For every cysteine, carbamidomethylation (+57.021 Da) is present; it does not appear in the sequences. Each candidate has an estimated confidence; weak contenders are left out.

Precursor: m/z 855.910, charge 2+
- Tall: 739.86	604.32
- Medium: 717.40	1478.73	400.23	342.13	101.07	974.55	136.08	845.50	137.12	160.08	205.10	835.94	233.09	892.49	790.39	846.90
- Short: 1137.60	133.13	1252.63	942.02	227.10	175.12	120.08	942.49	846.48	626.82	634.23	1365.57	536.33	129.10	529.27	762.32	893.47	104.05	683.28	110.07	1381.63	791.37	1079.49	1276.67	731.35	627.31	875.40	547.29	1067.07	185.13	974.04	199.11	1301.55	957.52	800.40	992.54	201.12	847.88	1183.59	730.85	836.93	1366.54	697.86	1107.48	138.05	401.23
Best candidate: MTPEDYEKLGFPGAR
Reliability: very high, 99%
Formula: C76H115N19O24S
Explained intensity: 60%
Bond coverage: 11 of 14
Organism: Homo sapiens
Precursor neutral mass: 1709.805 Da
What each peak is: y1 = 175.12; y4 = 400.23; y5 = 547.29; y6 = 604.32; y7 = 717.40; y8 = 845.50; y9 = 974.55; y10 = 1137.60; y11 = 1252.63; y11^2+ = 626.82; y13 = 1478.73; y13^2+ = 739.86; y14^2+ = 790.39; b2 = 233.09; y13-NH3^2+ = 731.35; a2 = 205.10; precursor-H2O^2+ = 846.90; int(TP) = 199.11; int(PE) = 227.10; int(PED) = 342.13; int(PEDYE) = 634.23; Imm-M = 104.05; Imm-F = 120.08; Imm-Y = 136.08

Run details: This sample is of Homo sapiens origin. The sample: extract: whole proteome; method: triplex SILAC (light/medium/heavy), basic reversed-phase fractionation, Q Exactive; silac mix: light lenalidomide 1 uM, medium lenalidomide 10 uM, heavy DMSO; fraction: 06. The digesting enzyme was trypsin. Fragmentation type: HCD.